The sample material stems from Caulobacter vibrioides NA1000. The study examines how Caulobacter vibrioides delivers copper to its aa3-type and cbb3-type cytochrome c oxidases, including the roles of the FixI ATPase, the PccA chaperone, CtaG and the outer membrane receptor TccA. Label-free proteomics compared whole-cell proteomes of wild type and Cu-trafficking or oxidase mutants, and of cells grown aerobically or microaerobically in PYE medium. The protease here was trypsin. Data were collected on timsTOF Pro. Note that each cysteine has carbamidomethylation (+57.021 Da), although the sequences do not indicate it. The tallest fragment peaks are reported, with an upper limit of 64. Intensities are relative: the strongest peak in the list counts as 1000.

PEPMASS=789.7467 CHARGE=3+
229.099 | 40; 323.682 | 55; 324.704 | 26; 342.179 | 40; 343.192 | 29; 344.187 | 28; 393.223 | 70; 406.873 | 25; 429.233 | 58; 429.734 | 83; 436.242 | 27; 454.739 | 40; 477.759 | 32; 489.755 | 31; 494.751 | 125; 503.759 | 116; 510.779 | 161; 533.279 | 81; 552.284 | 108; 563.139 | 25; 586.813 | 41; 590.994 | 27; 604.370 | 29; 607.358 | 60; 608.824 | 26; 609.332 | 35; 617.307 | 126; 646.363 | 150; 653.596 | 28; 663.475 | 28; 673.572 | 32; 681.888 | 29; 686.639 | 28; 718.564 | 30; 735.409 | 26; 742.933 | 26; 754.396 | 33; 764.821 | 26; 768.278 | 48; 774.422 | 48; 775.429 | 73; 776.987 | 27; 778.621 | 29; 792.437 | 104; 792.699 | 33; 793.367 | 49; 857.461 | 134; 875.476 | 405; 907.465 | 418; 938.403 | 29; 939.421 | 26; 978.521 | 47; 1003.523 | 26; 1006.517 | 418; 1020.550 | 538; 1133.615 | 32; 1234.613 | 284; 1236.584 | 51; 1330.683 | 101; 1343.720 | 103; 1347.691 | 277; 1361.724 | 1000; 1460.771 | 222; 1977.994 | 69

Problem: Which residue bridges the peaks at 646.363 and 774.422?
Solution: The difference is 128.059, which corresponds to glutamine (Q), residue mass 128.059.

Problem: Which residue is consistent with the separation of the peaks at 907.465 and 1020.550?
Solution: Subtraction gives 113.085, which matches the residue mass of leucine or isoleucine (L/I) (113.084).

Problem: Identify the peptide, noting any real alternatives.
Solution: {"HPGAGLIQTMPMIIN(deam)GQTIFAR": "99%"}

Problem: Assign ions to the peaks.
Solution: 1361.724 [y12], 1020.550 [y9], 1006.517 [b10], 907.465 [y8], 875.476 [b9], 1234.613 [b12], 1347.691 [b13], 1460.771 [b14], 510.779 [y9^2], 646.363 [b7], 857.461 [b9-H2O], 494.751 [b10-H2O^2], 503.759 [b10^2], 552.284 [b11^2], 792.437 [y7], 1343.720 [y12-H2O], 1330.683 [b13-NH3], 429.734 [b9-NH3^2], 533.279 [b6], 393.223 [y3], 607.358 [y5], 429.233 [b9-H2O^2], 323.682 [b7^2], 774.422 [b8], 978.521 [a10], 229.099 [int(MP)], 1133.615 [y10], 735.409 [y6], 1003.523 [y9-NH3]

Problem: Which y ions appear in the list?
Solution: y3, y5, y6, y7, y8, y9, y10 and y12.

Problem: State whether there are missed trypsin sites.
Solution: No missed sites.

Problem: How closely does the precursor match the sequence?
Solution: The error is -2.4 ppm, given a calculated m/z of 789.7486.

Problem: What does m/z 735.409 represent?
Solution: m/z 735.409: y6, the last 6 residues (QTIFAR), charge 1+.